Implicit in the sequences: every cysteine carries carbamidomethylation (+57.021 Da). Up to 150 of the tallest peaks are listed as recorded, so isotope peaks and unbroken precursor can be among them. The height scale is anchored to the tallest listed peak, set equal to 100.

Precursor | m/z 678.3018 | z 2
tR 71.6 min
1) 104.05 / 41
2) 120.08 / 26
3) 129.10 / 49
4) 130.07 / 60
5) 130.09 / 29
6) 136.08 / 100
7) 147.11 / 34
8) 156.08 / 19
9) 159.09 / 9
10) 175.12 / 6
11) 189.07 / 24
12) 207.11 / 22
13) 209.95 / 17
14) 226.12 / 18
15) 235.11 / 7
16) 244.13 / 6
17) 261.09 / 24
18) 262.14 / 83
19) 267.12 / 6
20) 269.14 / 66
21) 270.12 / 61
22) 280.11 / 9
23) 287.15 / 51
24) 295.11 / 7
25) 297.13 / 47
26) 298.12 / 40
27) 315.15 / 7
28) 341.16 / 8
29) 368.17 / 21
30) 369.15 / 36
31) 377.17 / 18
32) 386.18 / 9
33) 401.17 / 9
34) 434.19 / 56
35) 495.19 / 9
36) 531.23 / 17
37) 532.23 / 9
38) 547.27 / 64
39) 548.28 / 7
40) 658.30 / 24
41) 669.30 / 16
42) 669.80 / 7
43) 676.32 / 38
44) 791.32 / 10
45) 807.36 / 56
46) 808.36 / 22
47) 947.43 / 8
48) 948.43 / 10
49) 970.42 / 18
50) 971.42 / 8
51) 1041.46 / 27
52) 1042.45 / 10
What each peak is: y1 = 147.11 | y2 = 262.14 | y3 = 377.17 | y4 = 434.19 | y5 = 547.27 | y6 = 676.32 | y7 = 807.36 | y8 = 970.42 | y9 = 1041.46 | b2 = 315.15 | b3 = 386.18 | y1-H2O = 129.10 | y1-NH3 = 130.09 | y2-H2O = 244.13 | y6-H2O = 658.30 | b2-H2O = 297.13 | b2-NH3 = 298.12 | b3-H2O = 368.17 | b3-NH3 = 369.15 | b4-H2O = 531.23 | b6-H2O = 791.32 | a2 = 287.15 | p-H2O++ = 669.30 | AY-CO internal = 207.11 | AY internal = 235.11 | ME internal = 261.09 | YM-CO internal = 267.12 | YM internal = 295.11 | LGDD internal = 401.17 | AYME internal = 495.19 | Imm-M = 104.05 | Imm-Y = 136.08 | Imm-W = 159.09 | b4-H2O 13C = 532.23 | y5 13C = 548.28 | p-H2O++ 13C = 669.80 | y7 13C = 808.36 | y8 13C = 971.42 | y9 13C = 1042.45
Likeliest peptide: QWAYMELGDDK [confident]
Formula: C60H86N14O20S
Calculated mass: 1354.5864 Da
Intensity explained: 76%
Backbone bonds with an ion: 9 of 10
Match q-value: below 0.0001
Precursor neutral mass: 1354.589 Da

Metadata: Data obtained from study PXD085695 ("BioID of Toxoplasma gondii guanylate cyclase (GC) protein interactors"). Biological source: Toxoplasma gondii RH. Experimental condition: strain: RH; material: tachyzoites (purified from human foreskin fibroblasts); treatment: biotin 160 µM; time: 18 h; medium: D10 medium on human foreskin fibroblasts; extract: streptavidin pull-down of biotinylated proteins, on-bead trypsin digest. Peptides were generated by digestion with trypsin. Acquisition was done on Q Exactive.